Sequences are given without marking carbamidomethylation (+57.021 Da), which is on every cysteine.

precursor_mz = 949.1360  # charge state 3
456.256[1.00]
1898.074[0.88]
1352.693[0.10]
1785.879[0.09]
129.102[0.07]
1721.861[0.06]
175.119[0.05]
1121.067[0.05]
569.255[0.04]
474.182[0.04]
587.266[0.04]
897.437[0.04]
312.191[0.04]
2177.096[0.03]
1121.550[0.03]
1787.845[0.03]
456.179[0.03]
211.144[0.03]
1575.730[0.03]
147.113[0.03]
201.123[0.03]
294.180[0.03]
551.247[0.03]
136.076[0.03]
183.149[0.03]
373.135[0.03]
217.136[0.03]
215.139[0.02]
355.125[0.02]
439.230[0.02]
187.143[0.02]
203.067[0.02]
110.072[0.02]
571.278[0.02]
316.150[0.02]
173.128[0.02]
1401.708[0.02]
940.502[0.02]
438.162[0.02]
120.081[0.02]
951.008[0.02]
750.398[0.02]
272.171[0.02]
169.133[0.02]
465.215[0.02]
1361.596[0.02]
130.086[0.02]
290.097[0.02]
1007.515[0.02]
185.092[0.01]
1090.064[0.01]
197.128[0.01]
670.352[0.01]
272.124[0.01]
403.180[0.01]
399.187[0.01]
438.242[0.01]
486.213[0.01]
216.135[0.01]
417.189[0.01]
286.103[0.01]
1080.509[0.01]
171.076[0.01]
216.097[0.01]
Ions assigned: 110.072 [H immonium]; 120.081 [F immonium]; 173.128 [a2+]; 175.119 [y1+]; 183.149 [int PL-CO]; 185.092 [int PS]; 187.143 [int LT-CO]; 197.128 [int LT-H2O]; 201.123 [b2+]; 203.067 [int SD]; 211.144 [int PL]; 215.139 [int LT]; 290.097 [int SDS]; 294.180 [int TPL-H2O]; 312.191 [int TPL]; 316.150 [b3+]; 403.180 [b4+]; 438.242 [y4-H2O+]; 439.230 [y4-NH3+]; 456.256 [y4+]; 486.213 [b5-H2O+]; 571.278 [y5+]; 587.266 [b6-H2O+]; 670.352 [y6+]; 1121.067 [y20++]; 1352.693 [y12+]
Proposed sequence: ISDSTTPLTIETSM[+15.9949]PFTSHIVDPPSR
Match confidence: 85%
Also possible: other, probability 15%
Mods: oxidation on M14; Molecular formula: C123H197N31O44S; Precursor mass error: +0.4 ppm; Matched intensity: 48%; Source protein: Pyruvate dehydrogenase E1 component subunit alpha (LOC100841947, I1IFG3); Taxon: Brachypodium distachyon

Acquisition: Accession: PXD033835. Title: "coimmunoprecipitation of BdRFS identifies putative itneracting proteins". Origin (species): Brachypodium distachyon. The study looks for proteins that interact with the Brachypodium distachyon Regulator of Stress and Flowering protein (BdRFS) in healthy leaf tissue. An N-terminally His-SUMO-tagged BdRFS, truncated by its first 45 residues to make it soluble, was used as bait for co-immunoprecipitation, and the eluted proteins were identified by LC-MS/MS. Co-IP eluates run briefly on 12.5% SDS-PAGE, excised as single band, reduced, alkylated, in-gel trypsin digested; nanoLC on C18 PepMap 25 cm, 30 min gradient; Q Exactive HF-X top-15 DDA with HCD. Experimental condition: material: leaf; health: healthy; extract: co-immunoprecipitation eluate, in-gel trypsin digest. Digestion of the proteins employed trypsin. Fragment m/z values are singly charged equivalents where a charge could be assigned, and as recorded otherwise.